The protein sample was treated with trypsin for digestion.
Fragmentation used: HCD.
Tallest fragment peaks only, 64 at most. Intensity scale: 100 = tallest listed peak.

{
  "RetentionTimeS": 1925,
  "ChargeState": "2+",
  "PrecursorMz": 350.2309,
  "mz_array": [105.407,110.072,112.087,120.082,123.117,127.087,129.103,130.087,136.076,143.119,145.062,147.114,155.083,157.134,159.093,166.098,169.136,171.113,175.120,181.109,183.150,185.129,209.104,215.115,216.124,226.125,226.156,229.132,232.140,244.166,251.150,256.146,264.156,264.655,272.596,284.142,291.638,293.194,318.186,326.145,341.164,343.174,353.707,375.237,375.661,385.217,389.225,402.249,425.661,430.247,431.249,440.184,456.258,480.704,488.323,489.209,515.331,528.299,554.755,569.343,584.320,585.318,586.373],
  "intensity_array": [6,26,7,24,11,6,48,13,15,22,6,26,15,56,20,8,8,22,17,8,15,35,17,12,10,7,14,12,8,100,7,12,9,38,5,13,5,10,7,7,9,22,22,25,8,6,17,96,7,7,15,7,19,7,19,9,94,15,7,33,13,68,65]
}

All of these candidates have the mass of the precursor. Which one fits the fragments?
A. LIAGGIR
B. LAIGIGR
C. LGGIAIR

The answer is B. In terms of matched b and y ions, the counts are 3 for A, 6 for B and 3 for C.

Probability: 98%
What each peak is: y1 175.120, y2 232.140, y4 402.249, y5 515.331, y6 586.373, b2 185.129, y2-NH3 215.115, y4-NH3 385.217, y6-NH3 569.343, a2 157.134, R-NH3 immonium 112.087